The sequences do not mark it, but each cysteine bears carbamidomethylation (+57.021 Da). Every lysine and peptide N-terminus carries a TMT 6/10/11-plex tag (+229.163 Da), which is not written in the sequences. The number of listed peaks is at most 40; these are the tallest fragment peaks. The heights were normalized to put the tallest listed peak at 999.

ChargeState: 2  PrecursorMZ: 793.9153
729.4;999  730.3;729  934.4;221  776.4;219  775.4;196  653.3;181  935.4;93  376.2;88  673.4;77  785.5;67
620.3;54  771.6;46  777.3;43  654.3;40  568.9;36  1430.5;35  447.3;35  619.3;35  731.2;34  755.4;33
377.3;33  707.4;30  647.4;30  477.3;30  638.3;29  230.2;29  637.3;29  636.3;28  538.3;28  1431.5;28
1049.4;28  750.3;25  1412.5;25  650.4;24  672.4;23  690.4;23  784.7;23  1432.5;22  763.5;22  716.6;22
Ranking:
* GNHDGAVQQYIR, 0.90
Mods: only the fixed ones; Theoretical neutral mass: 1585.8164 Da; Bonds covered: 4 of 11; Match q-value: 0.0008; Measured neutral mass: 1585.816 Da; Order not fixed by the main ion series: G1-H3, G5-V7, Q8-I11
Identified fragments: y8 = 934.4, b4 = 653.3, y8 isotope = 935.4, b4 isotope = 654.3, y5 = 707.4, b4-NH3 = 636.3, b3 = 538.3, y9 = 1049.4, b11 = 1412.5, y5-NH3 = 690.4, b6-H2O = 763.5

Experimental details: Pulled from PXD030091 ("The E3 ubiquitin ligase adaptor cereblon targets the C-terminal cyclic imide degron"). Species listed for the study: Homo sapiens and Bos taurus. Experimental condition: strain: MM.1S; material: cells. The sample was digested using trypsin. Fragmentation was carried out by CID, with Orbitrap Fusion Lumos as the instrument. The fragment scans are low resolution (about ±0.5 m/z).